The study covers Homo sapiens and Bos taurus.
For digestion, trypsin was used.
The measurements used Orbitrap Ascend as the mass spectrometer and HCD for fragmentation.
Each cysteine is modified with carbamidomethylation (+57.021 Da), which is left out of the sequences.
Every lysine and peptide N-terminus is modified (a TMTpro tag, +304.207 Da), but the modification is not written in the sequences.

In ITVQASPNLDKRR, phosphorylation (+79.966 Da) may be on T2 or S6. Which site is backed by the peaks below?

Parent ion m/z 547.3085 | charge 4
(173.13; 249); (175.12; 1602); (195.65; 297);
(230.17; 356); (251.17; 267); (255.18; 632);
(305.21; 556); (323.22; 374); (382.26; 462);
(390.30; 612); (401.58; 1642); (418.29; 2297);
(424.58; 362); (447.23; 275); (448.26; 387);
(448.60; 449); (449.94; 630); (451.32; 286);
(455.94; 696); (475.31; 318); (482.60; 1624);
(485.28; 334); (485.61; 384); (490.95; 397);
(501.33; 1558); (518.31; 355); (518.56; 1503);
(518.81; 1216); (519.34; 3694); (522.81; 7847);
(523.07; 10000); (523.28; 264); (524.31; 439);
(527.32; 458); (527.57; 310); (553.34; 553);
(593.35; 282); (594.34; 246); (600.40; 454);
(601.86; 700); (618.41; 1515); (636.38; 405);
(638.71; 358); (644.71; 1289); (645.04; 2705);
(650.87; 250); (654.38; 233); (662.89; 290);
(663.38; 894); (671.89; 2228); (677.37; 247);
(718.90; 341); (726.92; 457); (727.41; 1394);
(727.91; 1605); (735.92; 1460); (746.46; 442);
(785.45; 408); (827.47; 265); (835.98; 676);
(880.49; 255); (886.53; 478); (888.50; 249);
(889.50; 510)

The location is S6: ITVQAS[Phospho]PNLDKRR. S6 accounts for b2 at 519.34, b3 at 618.41 and b4 at 746.46, which T2 cannot do.

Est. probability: 99%
Ion assignments:
- 523.07: precursor-H3PO4^4 13C
- 522.81: precursor-H3PO4^4
- 519.34: b2
- 418.29: b1
- 671.89: y9-H3PO4^2
- 401.58: y7^3
- 175.12: y1
- 501.33: b2-H2O
- 618.41: b3
- 735.92: y10-H3PO4^2
- 601.86: y7^2
- 835.98: y12-H3PO4^2
- 255.18: y3^3
- 390.30: a1
- 305.21: cleaved tag
- 553.34: y6^2
- 886.53: b6-H3PO4
- 382.26: y3^2
- 600.40: b3-H2O
- 746.46: b4
- 785.45: y11-H3PO4^2
- 636.38: y8-H3PO4^2
- 593.35: y7-NH3^2